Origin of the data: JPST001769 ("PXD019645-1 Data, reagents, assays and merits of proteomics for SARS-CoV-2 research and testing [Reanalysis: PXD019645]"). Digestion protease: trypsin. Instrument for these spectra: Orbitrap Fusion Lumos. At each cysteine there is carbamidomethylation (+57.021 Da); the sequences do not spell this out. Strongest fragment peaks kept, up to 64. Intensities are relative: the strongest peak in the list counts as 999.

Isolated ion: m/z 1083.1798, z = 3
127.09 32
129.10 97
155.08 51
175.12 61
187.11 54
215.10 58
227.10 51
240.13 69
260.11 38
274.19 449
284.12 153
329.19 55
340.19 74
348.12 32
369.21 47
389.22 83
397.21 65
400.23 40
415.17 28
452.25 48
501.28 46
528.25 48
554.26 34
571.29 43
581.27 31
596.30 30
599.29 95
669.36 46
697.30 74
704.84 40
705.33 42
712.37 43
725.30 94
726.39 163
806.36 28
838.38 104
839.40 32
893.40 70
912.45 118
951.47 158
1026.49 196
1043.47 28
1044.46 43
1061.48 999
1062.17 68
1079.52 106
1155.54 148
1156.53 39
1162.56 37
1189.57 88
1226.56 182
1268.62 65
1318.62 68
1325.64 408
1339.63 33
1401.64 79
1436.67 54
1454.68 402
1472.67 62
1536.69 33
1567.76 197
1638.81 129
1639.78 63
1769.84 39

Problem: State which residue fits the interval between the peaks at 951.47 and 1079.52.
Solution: For a gap of 128.05, the match is glutamine (Q), with residue mass 128.06.

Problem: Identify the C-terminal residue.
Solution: Arginine, R.

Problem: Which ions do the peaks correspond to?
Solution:
175.12	y1
274.19	y2
389.22	y3
806.36	y7
893.40	y8
1061.48	y10
1189.57	y11
1318.62	y12
1536.69	y14
215.10	b2
725.30	b6
838.38	b7
951.47	b8
1079.52	b9
1226.56	b10
1043.47	y10-H2O
1044.46	y10-NH3
1162.56	b10-CH4SO
187.11	a2
697.30	a6
260.11	int MQ
348.12	int AM[+15.9949]E

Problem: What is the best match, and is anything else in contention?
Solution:
1) DVMQNHLLQM[+15.9949]LCLVAM[+15.9949]EKPASTNSDDVR (near certain)

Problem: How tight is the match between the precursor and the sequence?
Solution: With a calculated m/z of 1083.1787, the error comes to +1.1 ppm.